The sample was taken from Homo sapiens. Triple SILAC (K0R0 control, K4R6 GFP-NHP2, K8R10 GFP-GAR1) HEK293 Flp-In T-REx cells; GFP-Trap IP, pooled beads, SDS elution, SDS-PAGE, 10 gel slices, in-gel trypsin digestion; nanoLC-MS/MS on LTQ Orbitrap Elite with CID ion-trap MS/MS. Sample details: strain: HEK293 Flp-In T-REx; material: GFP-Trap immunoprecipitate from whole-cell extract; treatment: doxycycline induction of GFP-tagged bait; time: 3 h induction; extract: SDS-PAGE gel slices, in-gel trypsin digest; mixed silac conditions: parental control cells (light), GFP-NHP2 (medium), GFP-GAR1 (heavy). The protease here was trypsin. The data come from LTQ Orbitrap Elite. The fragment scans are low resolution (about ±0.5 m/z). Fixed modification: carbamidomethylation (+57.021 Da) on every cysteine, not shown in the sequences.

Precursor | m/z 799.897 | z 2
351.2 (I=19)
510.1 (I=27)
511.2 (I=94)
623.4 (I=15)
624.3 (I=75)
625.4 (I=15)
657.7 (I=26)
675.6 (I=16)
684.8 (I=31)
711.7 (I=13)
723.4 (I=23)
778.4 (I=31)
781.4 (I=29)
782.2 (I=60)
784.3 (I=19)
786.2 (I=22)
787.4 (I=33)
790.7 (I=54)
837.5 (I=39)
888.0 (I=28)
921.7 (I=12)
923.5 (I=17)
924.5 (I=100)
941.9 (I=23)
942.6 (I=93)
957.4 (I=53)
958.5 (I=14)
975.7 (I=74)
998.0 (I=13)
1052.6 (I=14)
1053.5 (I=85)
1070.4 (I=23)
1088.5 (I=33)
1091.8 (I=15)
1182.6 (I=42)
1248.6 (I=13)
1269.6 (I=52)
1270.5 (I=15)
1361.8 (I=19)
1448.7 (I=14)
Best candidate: ETVSEESNVLCLSK(+4.03), probability 0.99
Modified residues: a SILAC label on K14
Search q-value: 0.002
Protein match: Elongation factor 2 (EEF2, P13639)
Location: 581-594
Organism: Homo sapiens
Neutral mass: 1597.779 Da
Order not fixed by the main ion series: E1-T2
Matched peaks: 924.5 -> y8+; 511.2 -> y4+; 1053.5 -> y9+; 624.3 -> y5+; 790.7 -> prec-H2O++; 957.4 -> b9-H2O+; 1269.6 -> y11+; 1182.6 -> y10+; 837.5 -> y7+; 1088.5 -> b10+; 684.8 -> y12++; 1070.4 -> b10-H2O+; 723.4 -> y6+; 1361.8 -> b12+; 351.2 -> y3+; 625.4 -> y5+ isotope; 1270.5 -> y11+ isotope; 1448.7 -> b13+; 958.5 -> b9-H2O+ isotope; 1248.6 -> b11+